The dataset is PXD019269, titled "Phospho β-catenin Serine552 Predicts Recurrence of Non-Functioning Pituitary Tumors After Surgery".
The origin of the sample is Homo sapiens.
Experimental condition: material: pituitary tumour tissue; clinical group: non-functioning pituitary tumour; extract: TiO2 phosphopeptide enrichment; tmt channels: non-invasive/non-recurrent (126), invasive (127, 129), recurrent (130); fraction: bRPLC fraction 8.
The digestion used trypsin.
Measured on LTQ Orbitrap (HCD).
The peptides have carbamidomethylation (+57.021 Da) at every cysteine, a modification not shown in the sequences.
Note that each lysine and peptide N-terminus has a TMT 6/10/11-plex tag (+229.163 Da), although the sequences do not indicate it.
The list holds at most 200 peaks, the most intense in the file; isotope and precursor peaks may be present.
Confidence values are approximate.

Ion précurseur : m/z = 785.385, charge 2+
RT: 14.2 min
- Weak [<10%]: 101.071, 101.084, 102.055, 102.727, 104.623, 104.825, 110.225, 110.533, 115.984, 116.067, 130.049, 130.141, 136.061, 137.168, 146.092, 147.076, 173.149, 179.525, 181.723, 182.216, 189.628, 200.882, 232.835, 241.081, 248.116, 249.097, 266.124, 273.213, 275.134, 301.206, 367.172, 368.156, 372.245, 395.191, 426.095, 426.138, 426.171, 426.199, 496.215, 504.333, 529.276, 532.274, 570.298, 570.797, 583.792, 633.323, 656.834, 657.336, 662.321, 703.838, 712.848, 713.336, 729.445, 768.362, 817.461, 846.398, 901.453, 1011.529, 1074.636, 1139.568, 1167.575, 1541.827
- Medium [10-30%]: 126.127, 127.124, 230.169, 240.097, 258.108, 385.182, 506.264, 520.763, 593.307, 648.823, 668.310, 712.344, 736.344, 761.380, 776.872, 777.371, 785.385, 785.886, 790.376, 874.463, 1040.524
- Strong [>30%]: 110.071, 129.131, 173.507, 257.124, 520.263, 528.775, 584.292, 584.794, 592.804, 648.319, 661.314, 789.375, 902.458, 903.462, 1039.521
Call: AACEQLHQQQQ, probability 99%
PTMs: only the fixed ones | Chemical formula: C61[13C]4H105N20[15N]O22S | Monoisotopic mass: 1568.7568 Da | Cleavages seen: 10 of 10 | Source protein: Transcriptional activator protein Pur-alpha (PURA, Q00577) | Precursor neutral mass: 1568.755 Da
What each peak is:
m/z 147.076: y1
m/z 275.134: y2
m/z 668.310: y5
m/z 301.206: b1
m/z 372.245: b2
m/z 532.274: b3
m/z 661.314: b4
m/z 789.375: b5
m/z 902.458: b6
m/z 1039.521: b7
m/z 520.263: b7²⁺
m/z 1167.575: b8
m/z 584.292: b8²⁺
m/z 648.319: b9²⁺
m/z 712.344: b10²⁺
m/z 257.124: y2-H2O
m/z 258.108: y2-NH3
m/z 385.182: y3-H2O
m/z 703.838: b10-NH3²⁺
m/z 273.213: a1
m/z 633.323: a4
m/z 761.380: a5
m/z 874.463: a6
m/z 776.872: p-NH3²⁺
m/z 785.385: p²⁺
m/z 266.124: internal-HQ
m/z 101.071: imm. Q
m/z 102.055: imm. E
m/z 110.071: imm. H
m/z 230.169: tag ion
m/z 126.127: reporter ion
m/z 127.124: reporter ion
m/z 129.131: reporter ion
m/z 130.141: reporter ion
m/z 520.763: b7²⁺ iso1
m/z 584.794: b8²⁺ iso1
m/z 648.823: b9²⁺ iso1
m/z 662.321: b4 iso1
m/z 712.848: b10²⁺ iso1
m/z 777.371: p-NH3²⁺ iso1
m/z 785.886: p²⁺ iso1
m/z 790.376: b5 iso1
m/z 903.462: b6 iso1
m/z 1040.524: b7 iso1